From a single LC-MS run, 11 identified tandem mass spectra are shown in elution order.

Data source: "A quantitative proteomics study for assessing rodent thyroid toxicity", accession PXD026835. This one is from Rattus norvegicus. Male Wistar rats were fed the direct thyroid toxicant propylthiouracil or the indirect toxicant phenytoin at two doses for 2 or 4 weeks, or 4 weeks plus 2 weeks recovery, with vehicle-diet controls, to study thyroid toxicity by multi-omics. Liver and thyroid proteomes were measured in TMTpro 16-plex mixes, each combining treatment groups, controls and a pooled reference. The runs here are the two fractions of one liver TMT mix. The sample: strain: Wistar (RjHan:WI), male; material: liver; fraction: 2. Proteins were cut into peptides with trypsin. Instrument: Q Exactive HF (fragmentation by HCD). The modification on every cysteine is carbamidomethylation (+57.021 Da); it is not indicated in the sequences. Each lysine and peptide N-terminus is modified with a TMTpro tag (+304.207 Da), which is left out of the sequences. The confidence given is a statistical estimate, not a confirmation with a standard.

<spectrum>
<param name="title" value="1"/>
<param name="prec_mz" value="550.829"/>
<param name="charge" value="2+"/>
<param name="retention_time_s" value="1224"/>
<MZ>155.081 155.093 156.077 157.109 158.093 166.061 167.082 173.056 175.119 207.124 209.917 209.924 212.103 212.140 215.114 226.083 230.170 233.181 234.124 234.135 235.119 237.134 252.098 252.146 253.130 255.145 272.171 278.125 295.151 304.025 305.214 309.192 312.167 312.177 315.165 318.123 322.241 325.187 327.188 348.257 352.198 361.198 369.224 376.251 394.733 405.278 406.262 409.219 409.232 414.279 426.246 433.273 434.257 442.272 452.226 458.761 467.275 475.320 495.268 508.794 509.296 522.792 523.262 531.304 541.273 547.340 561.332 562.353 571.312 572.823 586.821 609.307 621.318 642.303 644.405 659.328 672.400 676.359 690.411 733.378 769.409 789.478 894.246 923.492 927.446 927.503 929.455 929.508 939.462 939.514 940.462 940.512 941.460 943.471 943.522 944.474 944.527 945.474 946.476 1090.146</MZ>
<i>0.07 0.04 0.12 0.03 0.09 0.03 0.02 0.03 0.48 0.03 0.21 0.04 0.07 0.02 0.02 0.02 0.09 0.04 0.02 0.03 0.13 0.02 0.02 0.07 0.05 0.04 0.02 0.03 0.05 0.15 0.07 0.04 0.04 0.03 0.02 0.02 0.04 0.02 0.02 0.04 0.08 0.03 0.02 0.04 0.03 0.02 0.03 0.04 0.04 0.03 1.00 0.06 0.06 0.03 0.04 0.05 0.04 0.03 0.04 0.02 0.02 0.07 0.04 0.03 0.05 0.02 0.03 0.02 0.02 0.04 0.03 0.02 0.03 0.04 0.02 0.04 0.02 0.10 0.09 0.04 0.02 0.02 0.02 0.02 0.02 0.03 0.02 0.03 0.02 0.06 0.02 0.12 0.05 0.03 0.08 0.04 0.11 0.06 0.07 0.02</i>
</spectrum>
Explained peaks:
mz,ion
157.109,y_1-H2O
158.093,y_1-NH3
175.119,y_1
295.151,y_2-NH3
305.214,tag ion
312.177,y_2
348.257,a_1
376.251,b_1
475.320,b_2
562.353,b_3
609.307,y_5-NH3
672.400,b_4-H2O
690.411,b_4
789.478,b_5
Call: AVSQVHR 95%
Source protein: FGGY carbohydrate kinase domain-containing protein (Fggy, F1LSP9)
Position in protein: 150-156
Order not shown by the fragments: none

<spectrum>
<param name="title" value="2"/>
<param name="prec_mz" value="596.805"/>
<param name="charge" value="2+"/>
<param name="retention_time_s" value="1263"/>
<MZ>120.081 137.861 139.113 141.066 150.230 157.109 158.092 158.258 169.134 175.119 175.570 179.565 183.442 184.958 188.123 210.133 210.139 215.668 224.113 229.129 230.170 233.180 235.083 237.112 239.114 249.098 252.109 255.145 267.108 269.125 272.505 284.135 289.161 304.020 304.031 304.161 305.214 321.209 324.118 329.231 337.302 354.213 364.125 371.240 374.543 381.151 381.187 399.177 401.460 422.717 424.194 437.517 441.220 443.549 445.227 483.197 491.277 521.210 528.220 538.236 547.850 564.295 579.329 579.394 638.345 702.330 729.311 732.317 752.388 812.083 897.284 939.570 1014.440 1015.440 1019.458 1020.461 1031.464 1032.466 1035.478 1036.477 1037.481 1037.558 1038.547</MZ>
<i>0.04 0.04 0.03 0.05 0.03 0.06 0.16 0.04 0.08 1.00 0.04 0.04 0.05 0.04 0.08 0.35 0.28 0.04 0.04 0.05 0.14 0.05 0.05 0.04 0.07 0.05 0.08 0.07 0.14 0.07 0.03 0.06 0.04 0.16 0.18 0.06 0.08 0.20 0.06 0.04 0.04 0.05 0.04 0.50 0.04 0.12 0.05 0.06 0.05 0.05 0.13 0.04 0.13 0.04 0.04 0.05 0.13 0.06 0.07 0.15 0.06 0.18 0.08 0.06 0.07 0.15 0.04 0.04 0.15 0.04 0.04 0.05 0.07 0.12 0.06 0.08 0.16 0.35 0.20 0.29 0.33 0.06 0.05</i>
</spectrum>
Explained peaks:
mz,ion
120.081,Imm-F
157.109,y_1-H2O
158.092,y_1-NH3
175.119,y_1
304.161,y_2
305.214,tag ion
381.151,int NHE
399.177,int FNH
424.194,y_3-NH3
441.220,y_3
445.227,b_5(2+)
491.277,b_2
528.220,int EFNH
538.236,y_4-NH3
638.345,b_3
702.330,y_5
752.388,b_4
Call: GEFNHER 95%
Source protein: Sodium/potassium-transporting ATPase subunit beta-1 (Atp1b1, P07340)
Position in protein: 137-143
Order not shown by the fragments: G1-E2

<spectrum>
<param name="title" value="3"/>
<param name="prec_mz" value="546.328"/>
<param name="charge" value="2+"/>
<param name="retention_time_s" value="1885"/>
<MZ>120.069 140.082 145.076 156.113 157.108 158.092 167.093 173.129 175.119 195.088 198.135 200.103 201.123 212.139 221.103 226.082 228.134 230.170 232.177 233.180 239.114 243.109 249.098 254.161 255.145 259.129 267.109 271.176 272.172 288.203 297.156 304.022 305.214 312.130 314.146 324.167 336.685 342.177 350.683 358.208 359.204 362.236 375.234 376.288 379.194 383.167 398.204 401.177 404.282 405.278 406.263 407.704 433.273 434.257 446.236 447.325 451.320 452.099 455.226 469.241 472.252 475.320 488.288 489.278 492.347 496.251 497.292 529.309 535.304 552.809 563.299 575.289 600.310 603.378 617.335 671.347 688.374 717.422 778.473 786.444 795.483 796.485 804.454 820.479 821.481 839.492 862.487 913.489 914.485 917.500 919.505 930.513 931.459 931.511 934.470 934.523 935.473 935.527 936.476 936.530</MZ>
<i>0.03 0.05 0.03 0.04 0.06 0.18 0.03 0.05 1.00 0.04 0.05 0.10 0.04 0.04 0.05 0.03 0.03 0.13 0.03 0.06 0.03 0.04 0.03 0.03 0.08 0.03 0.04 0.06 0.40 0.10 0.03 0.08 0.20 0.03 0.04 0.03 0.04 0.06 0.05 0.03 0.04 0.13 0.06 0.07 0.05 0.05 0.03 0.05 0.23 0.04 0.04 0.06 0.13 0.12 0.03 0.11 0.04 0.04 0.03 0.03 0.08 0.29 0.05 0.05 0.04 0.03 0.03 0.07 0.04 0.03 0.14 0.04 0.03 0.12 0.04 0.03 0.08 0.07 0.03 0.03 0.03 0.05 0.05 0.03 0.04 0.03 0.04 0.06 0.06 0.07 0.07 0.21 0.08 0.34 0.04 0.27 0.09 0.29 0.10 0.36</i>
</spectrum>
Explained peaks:
mz,ion
157.108,y_1-H2O
158.092,y_1-NH3
175.119,y_1
271.176,y_2-NH3
288.203,y_2
305.214,tag ion
314.146,int AQN
358.208,y_3-NH3
375.234,y_3
376.288,a_1
401.177,int AQNS
404.282,b_1
447.325,a_2
472.252,y_4-NH3
475.320,b_2
489.278,y_4
600.310,y_5-NH3
603.378,b_3
617.335,y_5
671.347,y_6-NH3
688.374,y_6
717.422,b_4
786.444,b_5-H2O
804.454,b_5
Call: VAQNSIR 99%
Source protein: Iron-sulfur clusters transporter ABCB7, mitochondrial (Abcb7, Q704E8)
Position in protein: 217-223
Order not shown by the fragments: none

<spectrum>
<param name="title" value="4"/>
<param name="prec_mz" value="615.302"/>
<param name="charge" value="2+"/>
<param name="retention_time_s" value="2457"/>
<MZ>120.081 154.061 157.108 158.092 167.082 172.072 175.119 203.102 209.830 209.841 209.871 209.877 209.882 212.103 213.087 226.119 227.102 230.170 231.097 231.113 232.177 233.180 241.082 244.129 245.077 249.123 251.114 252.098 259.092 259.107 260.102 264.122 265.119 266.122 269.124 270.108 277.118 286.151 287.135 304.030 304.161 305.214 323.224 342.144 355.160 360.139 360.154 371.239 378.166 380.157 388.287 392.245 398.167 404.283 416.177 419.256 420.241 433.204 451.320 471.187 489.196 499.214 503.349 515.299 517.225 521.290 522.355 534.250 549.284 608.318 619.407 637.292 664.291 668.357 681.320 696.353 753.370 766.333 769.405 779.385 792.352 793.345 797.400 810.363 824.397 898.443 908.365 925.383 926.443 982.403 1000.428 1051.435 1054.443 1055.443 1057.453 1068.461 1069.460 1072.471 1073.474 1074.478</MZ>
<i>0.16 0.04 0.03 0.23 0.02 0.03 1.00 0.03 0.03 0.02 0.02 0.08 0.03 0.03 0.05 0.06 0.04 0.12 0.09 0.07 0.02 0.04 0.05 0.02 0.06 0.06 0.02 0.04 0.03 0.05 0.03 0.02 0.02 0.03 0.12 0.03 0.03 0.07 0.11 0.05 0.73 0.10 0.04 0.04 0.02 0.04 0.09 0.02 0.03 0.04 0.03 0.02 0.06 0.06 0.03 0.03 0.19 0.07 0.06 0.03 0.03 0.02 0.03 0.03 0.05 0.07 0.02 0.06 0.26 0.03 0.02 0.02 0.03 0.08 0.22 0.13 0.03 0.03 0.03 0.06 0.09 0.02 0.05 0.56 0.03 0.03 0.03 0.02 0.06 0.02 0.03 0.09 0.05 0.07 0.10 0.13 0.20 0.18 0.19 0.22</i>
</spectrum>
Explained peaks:
mz,ion
120.081,Imm-F
157.108,y_1-H2O
158.092,y_1-NH3
175.119,y_1
203.102,int TE-CO
213.087,int TE-H2O
231.097,int TE
231.113,int FT-H2O
241.082,int EE-H2O
249.123,int FT
259.092,int EE
259.107,int EF-H2O
277.118,int EF
286.151,y_2-H2O
287.135,y_2-NH3
304.161,y_2
305.214,tag ion
360.139,int TEE
360.154,int EFT-H2O
378.166,int EFT
392.245,a_1
416.177,y_3-NH3
420.241,b_1
433.204,y_3
517.225,y_4-NH3
521.290,a_2
534.250,y_4
549.284,b_2
664.291,y_5-NH3
668.357,a_3
681.320,y_5
696.353,b_3
769.405,a_4
779.385,b_4-H2O
792.352,y_6-H2O
797.400,b_4
810.363,y_6
898.443,a_5
926.443,b_5
Call: DEFTEER 99%
Order not shown by the fragments: none

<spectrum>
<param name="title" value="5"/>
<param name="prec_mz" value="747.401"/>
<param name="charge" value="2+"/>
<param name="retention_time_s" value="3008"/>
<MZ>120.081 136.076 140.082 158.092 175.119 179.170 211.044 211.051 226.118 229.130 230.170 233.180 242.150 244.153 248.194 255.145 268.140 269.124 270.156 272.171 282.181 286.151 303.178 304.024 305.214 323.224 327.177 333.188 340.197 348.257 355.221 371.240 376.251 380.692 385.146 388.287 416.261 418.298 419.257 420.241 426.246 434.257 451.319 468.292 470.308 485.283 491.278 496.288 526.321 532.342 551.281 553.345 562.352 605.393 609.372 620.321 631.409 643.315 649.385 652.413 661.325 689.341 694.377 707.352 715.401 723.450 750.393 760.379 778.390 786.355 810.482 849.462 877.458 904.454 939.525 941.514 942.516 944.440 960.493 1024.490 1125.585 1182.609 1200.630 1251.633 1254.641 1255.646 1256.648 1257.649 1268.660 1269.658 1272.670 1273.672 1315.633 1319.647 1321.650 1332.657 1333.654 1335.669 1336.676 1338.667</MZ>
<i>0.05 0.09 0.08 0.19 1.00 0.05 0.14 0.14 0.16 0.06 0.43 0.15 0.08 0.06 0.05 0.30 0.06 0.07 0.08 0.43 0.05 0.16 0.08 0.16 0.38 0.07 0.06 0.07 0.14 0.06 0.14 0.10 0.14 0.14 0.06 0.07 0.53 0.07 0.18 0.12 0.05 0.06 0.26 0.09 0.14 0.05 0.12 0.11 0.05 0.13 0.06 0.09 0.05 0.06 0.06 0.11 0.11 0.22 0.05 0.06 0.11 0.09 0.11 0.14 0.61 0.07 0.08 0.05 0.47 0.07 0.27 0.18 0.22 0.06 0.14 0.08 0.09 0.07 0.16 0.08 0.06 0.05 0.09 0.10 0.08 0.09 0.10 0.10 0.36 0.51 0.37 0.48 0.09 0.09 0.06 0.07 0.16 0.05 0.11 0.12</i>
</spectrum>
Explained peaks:
mz,ion
158.092,y_1-NH3
175.119,y_1
255.145,y_2-NH3
272.171,y_2
305.214,tag ion
371.240,y_3
470.308,y_4
491.278,b_2
553.345,y_5-CH4SO
620.321,b_3
652.413,y_6-CH4SO
689.341,b_4-H2O
707.352,b_4
715.401,precursor-CH4SO(2+)
723.450,y_7-CH4SO
750.393,a_5
760.379,b_5-H2O
778.390,b_5
810.482,y_8-CH4SO
849.462,a_6
877.458,b_6
939.525,y_9-CH4SO
960.493,b_7-CH4SO
1024.490,b_7
Call: GEESAVM[Oxidation]VVPR 99%
Order not shown by the fragments: G1-E2

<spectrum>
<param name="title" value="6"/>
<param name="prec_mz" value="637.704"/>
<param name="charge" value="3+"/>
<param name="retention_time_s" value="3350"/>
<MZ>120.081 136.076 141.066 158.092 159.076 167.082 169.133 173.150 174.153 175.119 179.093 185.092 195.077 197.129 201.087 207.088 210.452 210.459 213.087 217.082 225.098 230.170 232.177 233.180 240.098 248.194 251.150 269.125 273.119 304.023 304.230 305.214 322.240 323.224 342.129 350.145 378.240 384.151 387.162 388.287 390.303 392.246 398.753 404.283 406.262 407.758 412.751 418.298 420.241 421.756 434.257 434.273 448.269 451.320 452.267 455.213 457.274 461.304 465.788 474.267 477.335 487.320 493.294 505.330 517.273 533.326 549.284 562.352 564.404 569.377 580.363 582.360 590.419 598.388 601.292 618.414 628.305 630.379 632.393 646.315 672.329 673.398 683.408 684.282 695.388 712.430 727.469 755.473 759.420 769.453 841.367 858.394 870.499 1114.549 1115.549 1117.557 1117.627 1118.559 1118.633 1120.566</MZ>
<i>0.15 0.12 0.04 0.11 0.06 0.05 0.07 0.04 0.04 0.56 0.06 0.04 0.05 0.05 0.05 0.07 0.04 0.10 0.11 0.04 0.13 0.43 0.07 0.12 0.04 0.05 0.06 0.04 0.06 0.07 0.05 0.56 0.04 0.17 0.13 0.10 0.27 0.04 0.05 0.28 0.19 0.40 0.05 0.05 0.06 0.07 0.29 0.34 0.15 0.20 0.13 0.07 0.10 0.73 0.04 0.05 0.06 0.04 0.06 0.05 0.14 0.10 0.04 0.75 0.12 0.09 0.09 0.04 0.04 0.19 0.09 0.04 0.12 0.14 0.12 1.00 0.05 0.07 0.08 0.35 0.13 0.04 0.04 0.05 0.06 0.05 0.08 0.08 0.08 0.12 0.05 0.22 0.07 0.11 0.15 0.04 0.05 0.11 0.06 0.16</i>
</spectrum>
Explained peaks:
mz,ion
120.081,Imm-F
273.119,int TGN
305.214,tag ion
378.240,b_4(2+)
392.246,b_1
412.751,b_5-H2O(2+)
421.756,b_5(2+)
448.269,b_6-H2O(2+)
451.320,y_1
457.274,b_6(2+)
477.335,a_2
487.320,b_2-H2O
505.330,b_2
590.419,a_3
598.388,y_2
618.414,b_3
712.430,y_3
755.473,b_4
769.453,y_4
870.499,y_5
Call: SIIHSAQTGNFK 99%
Source protein: ATP synthase F(0) complex subunit g, mitochondrial (Atp5mg, Q6PDU7)
Position in protein: 55-66
Order not shown by the fragments: none

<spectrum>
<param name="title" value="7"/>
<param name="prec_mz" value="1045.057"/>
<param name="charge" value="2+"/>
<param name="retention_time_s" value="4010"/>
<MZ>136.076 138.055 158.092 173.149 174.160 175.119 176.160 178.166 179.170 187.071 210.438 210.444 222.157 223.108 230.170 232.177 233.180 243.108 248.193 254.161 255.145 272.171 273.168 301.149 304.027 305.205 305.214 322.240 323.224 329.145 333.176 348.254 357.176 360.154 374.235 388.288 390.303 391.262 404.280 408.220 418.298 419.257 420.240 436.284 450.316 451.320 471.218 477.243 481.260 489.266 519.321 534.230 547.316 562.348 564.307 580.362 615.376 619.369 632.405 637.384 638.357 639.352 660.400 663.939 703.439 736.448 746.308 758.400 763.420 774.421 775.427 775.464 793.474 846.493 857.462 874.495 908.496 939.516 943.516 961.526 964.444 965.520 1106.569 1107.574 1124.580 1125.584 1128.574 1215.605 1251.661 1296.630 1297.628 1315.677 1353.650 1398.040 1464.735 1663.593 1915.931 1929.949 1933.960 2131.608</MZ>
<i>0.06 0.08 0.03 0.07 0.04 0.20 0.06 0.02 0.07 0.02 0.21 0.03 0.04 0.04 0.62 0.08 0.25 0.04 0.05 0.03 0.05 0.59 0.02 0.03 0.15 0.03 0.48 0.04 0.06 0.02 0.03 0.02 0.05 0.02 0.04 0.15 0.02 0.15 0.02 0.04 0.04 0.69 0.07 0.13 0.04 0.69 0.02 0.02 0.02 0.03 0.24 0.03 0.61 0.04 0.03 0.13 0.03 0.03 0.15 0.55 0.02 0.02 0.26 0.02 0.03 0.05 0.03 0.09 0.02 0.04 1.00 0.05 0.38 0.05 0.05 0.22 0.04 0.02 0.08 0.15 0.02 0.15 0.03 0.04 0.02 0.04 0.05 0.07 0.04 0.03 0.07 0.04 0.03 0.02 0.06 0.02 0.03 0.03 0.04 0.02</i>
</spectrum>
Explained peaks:
mz,ion
136.076,Imm-Y
187.071,int GE
305.214,tag ion
329.145,int GDGV
357.176,int QLD
391.262,a_1
419.257,b_1
451.320,y_1
519.321,a_2
547.316,b_2
562.348,y_2-H2O
580.362,y_2
619.369,y_3-H2O
632.405,a_3
637.384,y_3
660.400,b_3
736.448,y_4
758.400,b_4-NH3
775.427,b_4
775.464,y_5-H2O
793.474,y_5
857.462,b_5-NH3
874.495,b_5
908.496,y_6
943.516,b_6-H2O
961.526,b_6
965.520,y_7
1106.569,b_7-H2O
1107.574,b_7-H2O iso1
1124.580,b_7
1128.574,y_8
1296.630,b_9
1353.650,b_10
Call: NQLDVSYGDGVGEK 99%
Source protein: Kynurenine formamidase (Afmid, M0RC77)
Position in protein: 61-74
Order not shown by the fragments: none

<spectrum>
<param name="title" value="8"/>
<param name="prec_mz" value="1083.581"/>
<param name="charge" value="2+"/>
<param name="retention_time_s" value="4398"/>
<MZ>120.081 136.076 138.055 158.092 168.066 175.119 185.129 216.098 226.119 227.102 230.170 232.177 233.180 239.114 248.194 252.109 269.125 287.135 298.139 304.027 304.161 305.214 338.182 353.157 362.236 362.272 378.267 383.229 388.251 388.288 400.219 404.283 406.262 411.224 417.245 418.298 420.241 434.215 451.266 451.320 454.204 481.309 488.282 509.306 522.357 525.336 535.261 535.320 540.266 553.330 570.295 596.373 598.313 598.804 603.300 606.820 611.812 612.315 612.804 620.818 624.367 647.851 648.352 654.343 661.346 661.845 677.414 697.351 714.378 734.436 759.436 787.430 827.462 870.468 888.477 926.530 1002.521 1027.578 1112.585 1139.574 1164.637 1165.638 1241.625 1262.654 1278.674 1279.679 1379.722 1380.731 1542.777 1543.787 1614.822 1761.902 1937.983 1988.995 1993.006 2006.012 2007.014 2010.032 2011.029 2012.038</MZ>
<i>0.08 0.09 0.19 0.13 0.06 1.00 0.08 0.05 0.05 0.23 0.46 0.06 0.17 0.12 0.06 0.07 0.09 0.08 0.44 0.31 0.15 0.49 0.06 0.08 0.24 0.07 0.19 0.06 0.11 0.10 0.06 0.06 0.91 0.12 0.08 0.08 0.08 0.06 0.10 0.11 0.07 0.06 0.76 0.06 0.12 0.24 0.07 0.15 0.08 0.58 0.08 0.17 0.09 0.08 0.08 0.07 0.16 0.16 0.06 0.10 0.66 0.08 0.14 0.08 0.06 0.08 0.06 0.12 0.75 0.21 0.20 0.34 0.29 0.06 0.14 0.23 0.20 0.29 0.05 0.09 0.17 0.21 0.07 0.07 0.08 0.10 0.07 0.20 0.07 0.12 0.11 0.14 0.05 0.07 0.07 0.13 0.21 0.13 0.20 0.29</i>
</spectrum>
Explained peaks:
mz,ion
120.081,Imm-F
136.076,Imm-Y
158.092,y_1-NH3
175.119,y_1
185.129,int AL
216.098,int TN
227.102,int PE
239.114,int HT
252.109,int NH
287.135,y_2-NH3
298.139,int PEA
304.161,y_2
305.214,tag ion
338.182,int HTV
353.157,int TNH
378.267,a_1
400.219,y_3-NH3
406.262,b_1
411.224,int LPEA
417.245,y_3
451.266,int HTVL
454.204,int TNHT
488.282,y_4
525.336,a_2
535.320,b_2-H2O
540.266,int PEALE
553.330,b_2
596.373,a_3
611.812,b_8-H2O(2+)
612.315,b_8-H2O(2+) iso1
620.818,b_8(2+)
624.367,b_3
661.346,b_9-H2O(2+)
661.845,b_9-H2O(2+) iso1
697.351,y_6-NH3
714.378,y_6
759.436,a_4
787.430,b_4
827.462,y_7
870.468,b_5-H2O
888.477,b_5
926.530,y_8
1002.521,b_6
1027.578,y_9
1139.574,b_7
1164.637,y_10
1165.638,y_10 iso1
1278.674,y_11
1279.679,y_11 iso1
1379.722,y_12
1542.777,y_13
1543.787,y_13 iso1
Call: TFAYTNHTVLPEALER 99%
Source protein: Glycogen phosphorylase, liver form (Pygl, P09811)
Position in protein: 372-387
Order not shown by the fragments: P11-E12

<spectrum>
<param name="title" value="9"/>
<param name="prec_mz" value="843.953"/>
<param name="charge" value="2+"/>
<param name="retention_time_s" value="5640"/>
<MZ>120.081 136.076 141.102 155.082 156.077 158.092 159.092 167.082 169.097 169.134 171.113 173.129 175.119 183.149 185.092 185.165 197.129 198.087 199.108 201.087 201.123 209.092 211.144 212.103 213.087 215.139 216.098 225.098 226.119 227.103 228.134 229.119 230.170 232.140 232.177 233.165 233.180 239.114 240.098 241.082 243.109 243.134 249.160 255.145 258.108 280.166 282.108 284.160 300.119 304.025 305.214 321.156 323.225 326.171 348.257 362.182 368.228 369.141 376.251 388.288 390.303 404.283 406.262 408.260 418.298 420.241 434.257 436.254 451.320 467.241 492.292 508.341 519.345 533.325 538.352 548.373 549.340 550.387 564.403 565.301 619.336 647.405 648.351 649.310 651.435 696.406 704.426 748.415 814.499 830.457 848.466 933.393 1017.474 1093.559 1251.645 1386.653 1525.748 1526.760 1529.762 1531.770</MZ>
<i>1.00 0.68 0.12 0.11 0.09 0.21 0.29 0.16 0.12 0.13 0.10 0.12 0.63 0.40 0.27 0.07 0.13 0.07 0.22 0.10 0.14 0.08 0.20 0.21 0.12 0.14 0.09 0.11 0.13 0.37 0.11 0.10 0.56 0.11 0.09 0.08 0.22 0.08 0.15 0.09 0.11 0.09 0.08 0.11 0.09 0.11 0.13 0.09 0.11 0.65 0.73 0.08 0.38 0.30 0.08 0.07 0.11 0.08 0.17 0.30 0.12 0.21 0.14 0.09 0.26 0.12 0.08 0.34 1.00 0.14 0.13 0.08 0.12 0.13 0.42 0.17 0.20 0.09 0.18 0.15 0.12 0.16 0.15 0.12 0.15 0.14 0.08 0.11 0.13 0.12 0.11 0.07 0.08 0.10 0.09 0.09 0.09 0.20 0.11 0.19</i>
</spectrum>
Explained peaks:
mz,ion
120.081,Imm-F
158.092,y_1-NH3
175.119,y_1
232.140,y_2
305.214,tag ion
362.182,y_3-NH3
408.260,a_1
436.254,b_1
492.292,y_4
549.340,b_2
696.406,b_3
1251.645,y_10
Call: MLFNQQELFGR 99%
Order not shown by the fragments: N4-E7, L8-F9
Likely also present: TLQGTCGAPIDPSIYLSK (3+, m/z 843.80): y_1 451.320, b_2 519.345, y_2 538.352, b_3 647.405, y_3 651.435, b_4 704.426, y_4 814.499, b_8 1093.559

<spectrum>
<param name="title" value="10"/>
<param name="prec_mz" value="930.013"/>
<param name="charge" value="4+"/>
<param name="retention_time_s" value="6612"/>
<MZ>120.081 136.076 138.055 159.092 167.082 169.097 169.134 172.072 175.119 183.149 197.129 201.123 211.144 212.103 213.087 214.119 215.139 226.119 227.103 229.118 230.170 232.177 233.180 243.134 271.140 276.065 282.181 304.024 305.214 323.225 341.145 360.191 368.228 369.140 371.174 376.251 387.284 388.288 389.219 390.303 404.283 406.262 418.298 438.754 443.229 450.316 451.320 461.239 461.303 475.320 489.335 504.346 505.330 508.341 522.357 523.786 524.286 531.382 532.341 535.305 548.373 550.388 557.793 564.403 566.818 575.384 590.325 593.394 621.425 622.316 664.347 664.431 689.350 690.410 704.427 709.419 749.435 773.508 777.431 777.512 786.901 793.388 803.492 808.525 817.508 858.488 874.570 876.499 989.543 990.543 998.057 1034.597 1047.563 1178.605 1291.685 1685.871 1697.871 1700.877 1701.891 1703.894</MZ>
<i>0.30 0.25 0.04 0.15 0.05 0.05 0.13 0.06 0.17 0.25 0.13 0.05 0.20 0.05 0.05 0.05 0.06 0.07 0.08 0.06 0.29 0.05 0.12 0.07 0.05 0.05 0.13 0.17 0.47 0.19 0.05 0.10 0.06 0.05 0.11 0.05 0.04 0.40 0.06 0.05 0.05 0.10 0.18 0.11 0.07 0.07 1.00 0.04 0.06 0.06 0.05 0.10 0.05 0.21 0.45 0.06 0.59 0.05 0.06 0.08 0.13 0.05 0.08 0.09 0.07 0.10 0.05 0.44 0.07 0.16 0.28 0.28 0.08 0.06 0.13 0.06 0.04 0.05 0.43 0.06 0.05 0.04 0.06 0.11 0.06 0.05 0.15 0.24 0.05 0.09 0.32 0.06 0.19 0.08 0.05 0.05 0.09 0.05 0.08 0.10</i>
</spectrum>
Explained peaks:
mz,ion
136.076,Imm-Y
214.119,int AAA
271.140,int VNG
282.181,int PLA
305.214,tag ion
360.191,int PVY
371.174,int CPL
406.262,b_1
451.320,y_1
461.239,int PVYT
504.346,y_2-H2O
505.330,y_2-NH3
522.357,y_2
535.305,b_2
575.384,y_3-H2O
593.394,y_3
664.347,b_3
664.431,y_4
689.350,int PVYTLD
704.427,int EAAK
749.435,a_4
777.431,b_4
777.512,y_5
858.488,b_5-H2O
874.570,y_6
876.499,b_5
989.543,b_13-NH3(2+)
990.543,b_6
998.057,b_13(2+)
1034.597,y_7
1047.563,b_7
1178.605,b_8
1291.685,b_9
Call: TEEIVNGMIEAAKPVYTLDCPLAAAK 99%
Source protein: Alanine--tRNA ligase, cytoplasmic (Aars1, P50475)
Position in protein: 652-677
Order not shown by the fragments: E10-K13, P14-D19

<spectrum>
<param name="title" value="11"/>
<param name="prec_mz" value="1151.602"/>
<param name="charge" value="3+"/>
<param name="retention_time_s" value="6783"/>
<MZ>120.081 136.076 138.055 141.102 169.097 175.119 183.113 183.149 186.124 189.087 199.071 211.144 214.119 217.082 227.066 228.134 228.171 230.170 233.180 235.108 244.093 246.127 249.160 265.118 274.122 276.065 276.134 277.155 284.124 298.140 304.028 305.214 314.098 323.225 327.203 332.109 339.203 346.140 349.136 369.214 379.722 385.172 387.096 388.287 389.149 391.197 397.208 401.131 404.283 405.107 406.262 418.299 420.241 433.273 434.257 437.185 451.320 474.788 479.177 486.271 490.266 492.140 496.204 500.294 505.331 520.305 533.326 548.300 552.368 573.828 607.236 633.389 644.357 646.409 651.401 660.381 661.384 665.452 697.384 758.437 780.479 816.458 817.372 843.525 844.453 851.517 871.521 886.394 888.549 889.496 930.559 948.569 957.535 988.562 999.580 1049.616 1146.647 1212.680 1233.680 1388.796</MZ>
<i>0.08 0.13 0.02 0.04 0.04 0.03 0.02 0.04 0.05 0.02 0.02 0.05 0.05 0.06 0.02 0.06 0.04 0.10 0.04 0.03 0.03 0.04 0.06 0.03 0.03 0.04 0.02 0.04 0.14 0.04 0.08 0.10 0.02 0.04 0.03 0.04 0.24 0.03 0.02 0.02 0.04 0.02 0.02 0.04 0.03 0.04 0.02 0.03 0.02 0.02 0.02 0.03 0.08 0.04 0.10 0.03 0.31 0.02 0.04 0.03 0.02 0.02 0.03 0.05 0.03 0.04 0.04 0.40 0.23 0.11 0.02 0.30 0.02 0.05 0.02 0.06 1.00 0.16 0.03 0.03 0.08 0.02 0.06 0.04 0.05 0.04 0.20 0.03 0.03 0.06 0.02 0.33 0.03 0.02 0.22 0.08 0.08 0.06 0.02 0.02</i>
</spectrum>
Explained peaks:
mz,ion
120.081,Imm-F
136.076,Imm-Y
141.102,int PA-CO
169.097,int PA
183.149,int IP-CO
186.124,int NV-CO
189.087,int SE-CO
199.071,int SE-H2O
211.144,int IP
214.119,int NV
217.082,int SE
228.134,int NI
235.108,int FS
246.127,int CL-CO
249.160,int LY-CO
265.118,int YT
274.122,int CL
276.065,int DC
276.134,int QF
277.155,int LY
284.124,int PAD
305.214,tag ion
314.098,int SED-H2O
327.203,int LNV
332.109,int SED
339.203,int PLQ
385.172,int TPAD
387.096,int EDC-H2O
389.149,int DCL
391.197,int YLN
397.208,int PADL
405.107,int EDC
406.262,a_1
434.257,b_1
437.185,int CLY
451.320,y_1
474.788,y_6(2+)
479.177,int FSED
486.271,int PLQF
490.266,int YLNV
492.140,int SEDC
520.305,a_2
548.300,b_2
552.368,y_2
633.389,a_3
644.357,b_3-NH3
661.384,b_3
665.452,y_3
758.437,b_4
780.479,y_4
843.525,a_5
851.517,y_5
871.521,b_5
930.559,y_6-H2O
948.569,y_6
999.580,b_6
1049.616,y_7
1146.647,b_7
1212.680,y_8
1233.680,b_8
Call: ENIPLQFSEDCLYLNVYTPADLTK with an M+1 precursor 90%
Order not shown by the fragments: E9-V16